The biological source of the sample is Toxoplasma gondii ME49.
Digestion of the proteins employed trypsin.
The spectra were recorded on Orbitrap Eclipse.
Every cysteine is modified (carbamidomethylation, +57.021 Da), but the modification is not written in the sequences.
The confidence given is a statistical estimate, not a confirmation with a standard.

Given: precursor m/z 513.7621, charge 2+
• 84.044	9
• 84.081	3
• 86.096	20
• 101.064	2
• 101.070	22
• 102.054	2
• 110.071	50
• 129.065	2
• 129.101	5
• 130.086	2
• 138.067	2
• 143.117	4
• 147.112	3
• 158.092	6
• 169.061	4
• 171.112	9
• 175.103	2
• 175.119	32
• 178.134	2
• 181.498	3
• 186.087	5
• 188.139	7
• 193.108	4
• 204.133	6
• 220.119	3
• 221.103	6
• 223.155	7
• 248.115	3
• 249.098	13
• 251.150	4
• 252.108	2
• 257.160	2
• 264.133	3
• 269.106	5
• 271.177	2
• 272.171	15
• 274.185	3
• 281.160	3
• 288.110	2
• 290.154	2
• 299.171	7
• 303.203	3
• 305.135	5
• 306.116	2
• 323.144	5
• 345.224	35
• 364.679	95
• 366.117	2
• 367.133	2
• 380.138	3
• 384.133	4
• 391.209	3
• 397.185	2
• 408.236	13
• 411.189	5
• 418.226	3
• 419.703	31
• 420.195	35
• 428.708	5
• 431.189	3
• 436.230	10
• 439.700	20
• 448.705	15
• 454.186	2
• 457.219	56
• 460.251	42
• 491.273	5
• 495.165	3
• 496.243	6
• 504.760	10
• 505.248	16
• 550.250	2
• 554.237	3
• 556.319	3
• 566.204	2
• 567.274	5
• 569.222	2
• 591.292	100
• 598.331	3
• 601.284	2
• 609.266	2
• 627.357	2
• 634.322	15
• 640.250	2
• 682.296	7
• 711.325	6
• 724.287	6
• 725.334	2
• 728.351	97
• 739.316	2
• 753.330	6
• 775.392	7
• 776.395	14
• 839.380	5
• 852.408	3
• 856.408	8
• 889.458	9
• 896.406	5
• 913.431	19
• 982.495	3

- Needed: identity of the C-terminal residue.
  R, that is, arginine.

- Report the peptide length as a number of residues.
  9 residues long.

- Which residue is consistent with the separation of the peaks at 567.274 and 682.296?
  Taking the difference yields 115.022, in agreement with aspartate (D), residue mass 115.027.

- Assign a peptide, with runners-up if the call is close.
  LGQHMDAVR
Match probability: 99%

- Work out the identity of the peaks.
  84.044 -> immonium Q-NH3, 86.096 -> immonium L/I, 101.070 -> immonium Q, 110.071 -> immonium H, 143.117 -> a2, 158.092 -> y1-NH3, 171.112 -> b2, 175.119 -> y1, 186.087 -> internal GQ, 257.160 -> y2-NH3, 269.106 -> internal HM, 271.177 -> a3, 274.185 -> y2, 281.160 -> b3-H2O, 299.171 -> b3, 323.144 -> internal GQH, 345.224 -> y3, 364.679 -> y6(2+), 384.133 -> internal HMD, 408.236 -> a4, 419.703 -> y7-H2O(2+), 420.195 -> y7-NH3(2+), 428.708 -> y7(2+), 436.230 -> b4, 448.705 -> y8-NH3(2+), 454.186 -> internal GQHM, 457.219 -> y8(2+), 460.251 -> y4, 504.760 -> prec-H2O(2+), 505.248 -> prec-NH3(2+), 567.274 -> b5, 591.292 -> y5, 682.296 -> b6, 711.325 -> y6-NH3, 725.334 -> a7, 728.351 -> y6, 753.330 -> b7, 839.380 -> y7-NH3, 852.408 -> b8, 856.408 -> y7, 896.406 -> y8-NH3, 913.431 -> y8